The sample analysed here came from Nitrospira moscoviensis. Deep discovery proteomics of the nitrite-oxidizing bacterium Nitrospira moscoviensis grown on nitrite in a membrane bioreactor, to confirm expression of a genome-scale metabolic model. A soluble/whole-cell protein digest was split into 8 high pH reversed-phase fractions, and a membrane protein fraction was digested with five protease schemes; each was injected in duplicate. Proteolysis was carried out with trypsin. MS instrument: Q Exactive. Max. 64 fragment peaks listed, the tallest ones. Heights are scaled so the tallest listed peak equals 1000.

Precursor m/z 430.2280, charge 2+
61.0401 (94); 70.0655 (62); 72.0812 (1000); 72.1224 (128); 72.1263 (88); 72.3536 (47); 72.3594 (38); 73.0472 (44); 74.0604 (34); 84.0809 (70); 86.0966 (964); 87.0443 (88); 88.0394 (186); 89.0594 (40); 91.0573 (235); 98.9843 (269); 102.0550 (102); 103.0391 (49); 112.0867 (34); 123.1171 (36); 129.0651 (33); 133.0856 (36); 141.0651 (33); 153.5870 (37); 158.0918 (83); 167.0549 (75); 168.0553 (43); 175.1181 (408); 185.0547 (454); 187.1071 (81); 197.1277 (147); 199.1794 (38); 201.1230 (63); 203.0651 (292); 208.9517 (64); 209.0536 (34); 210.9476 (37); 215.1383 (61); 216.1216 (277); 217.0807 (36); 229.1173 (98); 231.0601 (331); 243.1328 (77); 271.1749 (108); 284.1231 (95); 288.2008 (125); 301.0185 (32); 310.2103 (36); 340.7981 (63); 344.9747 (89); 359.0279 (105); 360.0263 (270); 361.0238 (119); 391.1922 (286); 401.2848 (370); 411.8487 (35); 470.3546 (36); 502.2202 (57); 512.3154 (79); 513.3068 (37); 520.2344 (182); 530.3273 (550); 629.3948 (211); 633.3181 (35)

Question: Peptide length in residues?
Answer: A total of 7 residues.

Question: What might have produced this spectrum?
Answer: DDVELLR (prob. 0.98)

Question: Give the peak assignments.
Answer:
72.08	imm. V
86.10	imm. L/I
88.04	a1
102.06	imm. E
112.09	imm. R-NH3
158.09	y1-NH3
175.12	y1
201.12	internal-VE-CO
203.07	a2
215.14	internal-EL-CO
229.12	internal-VE
231.06	b2
243.13	internal-EL
271.17	y2-NH3
288.20	y2
401.28	y3
512.32	y4-H2O
530.33	y4
629.39	y5

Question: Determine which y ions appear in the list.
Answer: y1, y2, y3, y4 and y5.

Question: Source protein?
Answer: Bacterioferritin (bfrA, A0A0K2G9N6), residues 96 to 102.